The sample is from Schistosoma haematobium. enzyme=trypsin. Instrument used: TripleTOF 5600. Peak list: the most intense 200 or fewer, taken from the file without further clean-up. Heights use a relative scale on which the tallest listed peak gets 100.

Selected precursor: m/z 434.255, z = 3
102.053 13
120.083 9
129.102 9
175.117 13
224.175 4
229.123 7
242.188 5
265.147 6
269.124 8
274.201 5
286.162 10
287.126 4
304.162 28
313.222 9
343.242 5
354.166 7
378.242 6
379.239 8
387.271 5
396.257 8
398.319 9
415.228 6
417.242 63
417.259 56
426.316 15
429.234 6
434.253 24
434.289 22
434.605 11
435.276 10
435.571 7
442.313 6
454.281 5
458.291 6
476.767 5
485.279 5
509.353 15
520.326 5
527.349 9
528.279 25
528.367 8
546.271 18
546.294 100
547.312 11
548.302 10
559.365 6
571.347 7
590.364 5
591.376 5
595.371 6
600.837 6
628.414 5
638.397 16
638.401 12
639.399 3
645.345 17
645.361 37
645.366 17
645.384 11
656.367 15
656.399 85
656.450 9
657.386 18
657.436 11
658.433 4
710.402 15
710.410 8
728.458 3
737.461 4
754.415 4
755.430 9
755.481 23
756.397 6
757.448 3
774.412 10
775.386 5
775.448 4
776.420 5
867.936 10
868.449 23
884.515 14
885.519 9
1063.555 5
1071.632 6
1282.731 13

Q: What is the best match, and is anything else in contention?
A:
  KLAITEVELER | 99%

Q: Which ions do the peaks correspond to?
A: 175.117 = y1, 224.175 = b2-18, 242.188 = b2, 304.162 = y2, 313.222 = b3, 378.242 = b7^2, 417.242 = y3, 426.316 = b4, 434.253 = precursor^3, 509.353 = b5-18, 527.349 = b5, 528.279 = y4-18, 546.294 = y4, 638.397 = b6-18, 639.399 = b6-18 isotope, 645.361 = y5, 656.399 = b6, 737.461 = b7-18, 755.481 = b7, 756.397 = y6-18, 774.412 = y6, 884.515 = b8, 885.519 = b8 isotope

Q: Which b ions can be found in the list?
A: b2, b3, b4, b5, b6, b7 and b8.

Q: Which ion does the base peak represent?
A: m/z 546.294 is y4: the last 4 residues (ELER), charge 1+.

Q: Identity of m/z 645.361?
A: m/z 645.361 is labelled y5, which refers to the last 5 residues (VELER), charge 1+.

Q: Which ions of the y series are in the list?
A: y1, y2, y3, y4, y5 and y6.